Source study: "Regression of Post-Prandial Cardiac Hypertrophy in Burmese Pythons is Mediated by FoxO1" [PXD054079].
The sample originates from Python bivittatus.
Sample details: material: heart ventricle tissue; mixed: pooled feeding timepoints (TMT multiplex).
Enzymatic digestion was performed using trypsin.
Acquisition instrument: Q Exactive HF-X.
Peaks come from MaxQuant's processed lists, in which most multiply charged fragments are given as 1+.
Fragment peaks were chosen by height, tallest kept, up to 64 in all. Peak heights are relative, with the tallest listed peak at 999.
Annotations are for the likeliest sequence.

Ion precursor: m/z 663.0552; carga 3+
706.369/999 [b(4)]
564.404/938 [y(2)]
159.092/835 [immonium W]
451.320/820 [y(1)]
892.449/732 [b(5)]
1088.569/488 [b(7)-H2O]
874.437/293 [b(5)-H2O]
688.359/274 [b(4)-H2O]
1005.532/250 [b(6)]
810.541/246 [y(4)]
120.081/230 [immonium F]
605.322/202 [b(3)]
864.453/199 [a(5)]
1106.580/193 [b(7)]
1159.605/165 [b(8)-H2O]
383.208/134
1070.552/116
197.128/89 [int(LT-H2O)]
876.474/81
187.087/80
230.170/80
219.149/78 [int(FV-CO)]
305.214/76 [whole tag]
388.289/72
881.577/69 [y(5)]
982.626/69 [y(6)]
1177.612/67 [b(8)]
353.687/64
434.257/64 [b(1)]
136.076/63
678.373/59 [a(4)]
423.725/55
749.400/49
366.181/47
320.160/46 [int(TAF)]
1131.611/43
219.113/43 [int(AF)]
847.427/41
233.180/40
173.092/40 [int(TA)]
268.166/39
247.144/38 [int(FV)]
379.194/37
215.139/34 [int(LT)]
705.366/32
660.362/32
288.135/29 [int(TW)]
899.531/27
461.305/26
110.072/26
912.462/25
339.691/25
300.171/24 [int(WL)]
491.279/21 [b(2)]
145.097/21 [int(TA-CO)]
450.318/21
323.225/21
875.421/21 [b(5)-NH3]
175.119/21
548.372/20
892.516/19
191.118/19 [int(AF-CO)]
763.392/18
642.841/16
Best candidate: [+304.2071]-EGNTWLTAFVLK[+304.2071]
Reliability: near certain
Precursor mass error: +0.1 ppm; Explained intensity: 85%; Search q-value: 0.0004; Observed mass: 1986.144 Da; Order taken from the database: F9-V10